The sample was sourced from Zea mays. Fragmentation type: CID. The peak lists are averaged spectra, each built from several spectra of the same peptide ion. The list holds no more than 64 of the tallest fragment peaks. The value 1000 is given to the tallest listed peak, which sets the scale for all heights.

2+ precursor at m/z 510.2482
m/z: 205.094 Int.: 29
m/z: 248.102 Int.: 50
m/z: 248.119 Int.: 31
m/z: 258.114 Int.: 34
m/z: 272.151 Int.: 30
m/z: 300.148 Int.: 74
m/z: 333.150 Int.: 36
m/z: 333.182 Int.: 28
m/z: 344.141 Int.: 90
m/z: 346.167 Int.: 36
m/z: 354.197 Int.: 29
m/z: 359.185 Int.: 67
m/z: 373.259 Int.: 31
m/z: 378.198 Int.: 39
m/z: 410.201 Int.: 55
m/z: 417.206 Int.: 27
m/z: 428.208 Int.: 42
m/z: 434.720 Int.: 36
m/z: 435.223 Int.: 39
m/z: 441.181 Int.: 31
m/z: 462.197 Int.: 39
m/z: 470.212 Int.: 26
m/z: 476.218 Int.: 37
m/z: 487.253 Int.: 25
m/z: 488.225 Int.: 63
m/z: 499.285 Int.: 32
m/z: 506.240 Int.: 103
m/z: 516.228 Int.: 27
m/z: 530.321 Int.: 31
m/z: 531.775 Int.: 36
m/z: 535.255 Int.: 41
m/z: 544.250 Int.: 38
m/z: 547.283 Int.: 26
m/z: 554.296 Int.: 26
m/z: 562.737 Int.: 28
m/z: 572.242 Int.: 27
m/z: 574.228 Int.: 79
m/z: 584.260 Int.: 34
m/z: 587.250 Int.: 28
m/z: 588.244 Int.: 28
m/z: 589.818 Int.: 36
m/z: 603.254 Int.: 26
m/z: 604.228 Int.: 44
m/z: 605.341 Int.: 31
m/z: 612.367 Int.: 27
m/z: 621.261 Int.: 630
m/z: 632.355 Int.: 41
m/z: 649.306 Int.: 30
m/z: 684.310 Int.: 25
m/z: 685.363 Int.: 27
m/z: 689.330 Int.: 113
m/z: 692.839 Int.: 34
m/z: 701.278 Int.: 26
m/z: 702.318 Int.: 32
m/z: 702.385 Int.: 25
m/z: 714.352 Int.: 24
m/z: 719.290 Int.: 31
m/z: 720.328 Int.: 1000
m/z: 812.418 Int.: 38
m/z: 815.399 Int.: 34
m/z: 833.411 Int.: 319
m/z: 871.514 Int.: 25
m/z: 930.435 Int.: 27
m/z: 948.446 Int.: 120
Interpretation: ADIVDEETK (confidence 0.99)
Theoretical neutral mass: 1018.4819 Da | Intensity explained: 61% | Bonds covered: 5 of 8
Marked peaks: a3 at 272.151, b3 at 300.148, internal VDE at 344.141, y3-H2O at 359.185, y7^2+ at 417.206, y4-H2O at 488.225, y4 at 506.240, y5-H2O at 603.254, y5-NH3 at 604.228, y5 at 621.261, y6-H2O at 702.318, y6 at 720.328, y7-H2O at 815.399, y7 at 833.411, y8-H2O at 930.435, y8 at 948.446